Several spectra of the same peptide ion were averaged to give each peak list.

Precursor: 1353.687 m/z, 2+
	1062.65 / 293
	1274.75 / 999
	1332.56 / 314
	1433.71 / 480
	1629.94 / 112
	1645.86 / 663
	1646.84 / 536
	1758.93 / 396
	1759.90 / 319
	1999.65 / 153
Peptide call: [+304.2054]-DTLGQEINVTC[+57.0215]EVQQLLGNN[+0.9840]R
P(correct): 0.15
Also possible: [+304.2054]-DTLGQEINVTC[+57.0215]EVQ[+0.9840]QLLGNNR 0.15; [+304.2054]-DTLGQEINVTC[+57.0215]EVQQ[+0.9840]LLGNNR 0.15; [+304.2054]-DTLGQEINVTC[+57.0215]EVQQLLGN[+0.9840]NR 0.15
The site of the modification is ambiguous.
Peaks accounted for (top candidate):
- 1645.86: y14
- 1758.93: y15
- 1274.75: b9
- 1646.84: y14 isotope
- 1759.90: y15 isotope

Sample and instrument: The material is from Arabidopsis thaliana. Ion dissociation was performed by CID. The fragment scans are low resolution (about ±0.5 m/z).